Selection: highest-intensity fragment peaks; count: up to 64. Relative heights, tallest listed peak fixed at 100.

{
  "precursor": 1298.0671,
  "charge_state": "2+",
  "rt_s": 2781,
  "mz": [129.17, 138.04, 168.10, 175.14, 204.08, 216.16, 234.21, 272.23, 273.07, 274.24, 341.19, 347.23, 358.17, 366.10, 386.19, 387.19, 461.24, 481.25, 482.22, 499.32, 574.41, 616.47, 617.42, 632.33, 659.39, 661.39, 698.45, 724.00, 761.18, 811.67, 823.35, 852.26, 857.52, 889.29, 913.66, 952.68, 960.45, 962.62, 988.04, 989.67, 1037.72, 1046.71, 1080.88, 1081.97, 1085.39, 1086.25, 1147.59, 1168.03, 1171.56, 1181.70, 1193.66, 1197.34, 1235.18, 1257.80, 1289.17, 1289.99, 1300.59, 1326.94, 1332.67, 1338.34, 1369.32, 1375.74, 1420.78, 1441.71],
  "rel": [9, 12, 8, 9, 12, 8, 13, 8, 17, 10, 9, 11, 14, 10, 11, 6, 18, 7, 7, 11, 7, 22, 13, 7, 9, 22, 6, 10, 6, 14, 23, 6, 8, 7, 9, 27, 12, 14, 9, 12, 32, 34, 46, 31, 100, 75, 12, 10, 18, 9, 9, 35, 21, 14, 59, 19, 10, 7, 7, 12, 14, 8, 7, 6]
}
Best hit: SDVSDQEEDEESERCPVSINLSK
Est. probability: 0.99
Chemical formula: C103H167N29O47S | Precursor mass error: -3.6 ppm | Intensity explained: 30% | Backbone bonds with an ion: 13 of 22 | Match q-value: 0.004 | Protein: Pericentriolar material 1 protein (Pcm1, Q9R0L6) | Neutral mass: 2594.120 Da
Explained peaks: 234.21 y(2) | 347.23 y(3) | 461.24 y(4) | 574.41 y(5) | 661.39 y(6) | 857.52 y(8) | 960.45 y(9) | 1332.67 y(12) | 1046.71 y(18)++ | 1147.59 y(20)++ | 1197.34 y(21)++ | 632.33 b(6) | 761.18 b(7) | 1181.70 b(21)++ | 129.17 y(1)-H2O | 216.16 y(2)-H2O | 1037.72 y(18)-H2O++ | 175.14 a(2) | 1289.17 parent-H2O++

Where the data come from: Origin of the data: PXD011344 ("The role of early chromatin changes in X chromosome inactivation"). Sample organism: Mus musculus. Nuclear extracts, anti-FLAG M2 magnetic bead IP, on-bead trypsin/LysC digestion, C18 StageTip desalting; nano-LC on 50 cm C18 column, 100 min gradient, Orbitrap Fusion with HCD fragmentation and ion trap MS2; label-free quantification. Recorded for this sample: strain: TX1072 female embryonic stem cell line or derived clone; material: embryonic stem cell nuclear extract; extract: anti-FLAG immunoprecipitation, on-bead digest. Proteolysis was carried out with trypsin. Tandem mass spectra were obtained on Orbitrap Fusion by means of HCD fragmentation. Fragments were measured at unit resolution, so match them within 0.5 m/z.